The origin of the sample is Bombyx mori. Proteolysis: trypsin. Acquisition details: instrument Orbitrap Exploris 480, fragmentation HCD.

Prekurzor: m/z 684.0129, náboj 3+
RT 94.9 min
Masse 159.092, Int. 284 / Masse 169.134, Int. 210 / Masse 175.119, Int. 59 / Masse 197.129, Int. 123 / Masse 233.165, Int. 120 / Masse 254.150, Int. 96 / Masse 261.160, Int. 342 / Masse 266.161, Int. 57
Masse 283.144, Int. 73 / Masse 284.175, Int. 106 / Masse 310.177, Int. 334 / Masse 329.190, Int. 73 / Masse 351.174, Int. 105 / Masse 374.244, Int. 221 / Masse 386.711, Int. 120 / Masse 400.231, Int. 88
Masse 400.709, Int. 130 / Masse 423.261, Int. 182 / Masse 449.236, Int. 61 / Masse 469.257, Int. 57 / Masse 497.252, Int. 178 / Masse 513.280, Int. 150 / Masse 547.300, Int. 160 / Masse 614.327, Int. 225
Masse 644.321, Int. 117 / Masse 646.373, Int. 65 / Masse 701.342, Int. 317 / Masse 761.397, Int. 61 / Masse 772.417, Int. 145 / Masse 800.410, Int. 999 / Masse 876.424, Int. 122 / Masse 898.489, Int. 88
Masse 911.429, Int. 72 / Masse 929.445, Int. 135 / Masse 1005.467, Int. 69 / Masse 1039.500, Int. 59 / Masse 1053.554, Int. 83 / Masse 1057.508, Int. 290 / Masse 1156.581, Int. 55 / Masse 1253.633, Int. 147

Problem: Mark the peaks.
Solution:
mz,ion
175.119,y1
400.231,y4
547.300,y5
646.373,y6
761.397,y7
876.424,y8
1005.467,y9
898.489,b8
1156.581,b10-H2O
929.445,b17-H2O(2+)

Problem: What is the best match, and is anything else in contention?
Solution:
* KVEIVEAEFEDDVFAGPR, 99%

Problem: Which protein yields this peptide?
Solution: Methionine--tRNA ligase, cytoplasmic (BmMRS, A0A0D6A6H2), residues 25 to 42.